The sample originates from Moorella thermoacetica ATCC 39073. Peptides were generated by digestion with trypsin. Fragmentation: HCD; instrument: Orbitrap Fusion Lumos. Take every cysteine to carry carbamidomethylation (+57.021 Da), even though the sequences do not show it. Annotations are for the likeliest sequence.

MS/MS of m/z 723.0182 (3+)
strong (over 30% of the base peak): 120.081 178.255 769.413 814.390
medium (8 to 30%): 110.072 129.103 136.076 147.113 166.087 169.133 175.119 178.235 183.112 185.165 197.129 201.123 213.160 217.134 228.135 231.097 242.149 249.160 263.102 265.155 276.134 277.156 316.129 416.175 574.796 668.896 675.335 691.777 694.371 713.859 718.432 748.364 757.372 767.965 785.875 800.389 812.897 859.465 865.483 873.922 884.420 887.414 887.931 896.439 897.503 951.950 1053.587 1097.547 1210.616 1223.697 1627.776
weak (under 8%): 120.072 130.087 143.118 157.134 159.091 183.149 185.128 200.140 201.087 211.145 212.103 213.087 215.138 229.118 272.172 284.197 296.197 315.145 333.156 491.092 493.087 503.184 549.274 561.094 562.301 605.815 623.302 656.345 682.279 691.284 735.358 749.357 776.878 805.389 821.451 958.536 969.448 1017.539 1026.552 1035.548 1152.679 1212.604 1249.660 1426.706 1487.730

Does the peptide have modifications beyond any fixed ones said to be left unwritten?
None to report.

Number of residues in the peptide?
It contains 18 residues.

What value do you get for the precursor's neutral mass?
Evaluating 3 × (m/z − 1.00728) gives 2166.033 Da.

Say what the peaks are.
166.087  y1
265.155  y2
416.175  b3
887.414  b6
1097.547  b8
549.274  b8²⁺
1210.616  b9
605.815  b9²⁺
656.345  b10²⁺
1426.706  b11
713.859  b11²⁺
757.372  b12²⁺
785.875  b13²⁺
1627.776  b14
814.390  b14²⁺
887.931  b15²⁺
951.950  b16²⁺
748.364  b12-H2O²⁺
776.878  b13-H2O²⁺
805.389  b14-H2O²⁺
333.156  internal-GFQ
110.072  immonium H
120.081  immonium F
159.091  immonium W

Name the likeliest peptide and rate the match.
FMHWERPILTDSGGFQVF
Probability correct: 0.99